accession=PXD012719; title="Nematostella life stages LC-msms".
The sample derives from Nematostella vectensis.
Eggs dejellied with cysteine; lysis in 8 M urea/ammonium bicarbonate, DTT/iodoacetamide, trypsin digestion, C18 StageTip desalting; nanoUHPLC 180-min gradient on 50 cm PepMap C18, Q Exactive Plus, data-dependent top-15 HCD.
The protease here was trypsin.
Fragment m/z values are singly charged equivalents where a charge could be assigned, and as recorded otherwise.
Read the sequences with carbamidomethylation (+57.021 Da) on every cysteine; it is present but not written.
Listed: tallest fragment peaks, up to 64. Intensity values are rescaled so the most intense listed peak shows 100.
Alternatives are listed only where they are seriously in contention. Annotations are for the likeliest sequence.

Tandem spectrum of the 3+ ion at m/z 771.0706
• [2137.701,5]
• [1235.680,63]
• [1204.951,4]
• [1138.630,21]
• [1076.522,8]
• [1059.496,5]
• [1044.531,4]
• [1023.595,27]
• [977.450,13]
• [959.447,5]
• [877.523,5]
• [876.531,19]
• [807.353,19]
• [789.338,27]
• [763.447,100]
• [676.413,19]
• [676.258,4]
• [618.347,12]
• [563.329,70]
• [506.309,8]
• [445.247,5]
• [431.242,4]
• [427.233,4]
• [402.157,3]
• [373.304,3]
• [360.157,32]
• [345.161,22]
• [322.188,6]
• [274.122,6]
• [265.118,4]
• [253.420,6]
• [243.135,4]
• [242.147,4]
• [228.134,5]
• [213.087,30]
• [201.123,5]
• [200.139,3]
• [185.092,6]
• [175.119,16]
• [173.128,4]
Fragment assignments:
* 175.119 = y1
* 322.188 = y2
* 506.309 = y4
* 563.329 = y5
* 676.413 = y6
* 763.447 = y7
* 876.531 = y8
* 1023.595 = y9
* 1138.630 = y10
* 1235.680 = y11
* 618.347 = y11++
* 807.353 = b7
* 977.450 = b9
* 1076.522 = b10
* 676.258 = b6-H2O
* 789.338 = b7-H2O
* 959.447 = b9-H2O
* 1059.496 = b10-NH3
* 265.118 = a2
* 173.128 = int. IS-CO
* 185.092 = int. PD-CO
* 200.139 = int. NI-CO
* 201.123 = int. IS
* 213.087 = int. PD
* 228.134 = int. NI
* 360.157 = int. PDF
Possible peptides:
  EYTADNIVAVPDFISIGALFR, probability 99%
Modified residues: none; Elemental formula: C107H163N25O32; Theoretical neutral mass: 2310.1896 Da; Precursor mass error: +0.2 ppm; Backbone bonds with an ion: 12 of 20; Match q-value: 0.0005; Observed mass: 2310.190 Da; Residues the ladder does not order: E1-I7, V8-A9, A18-L19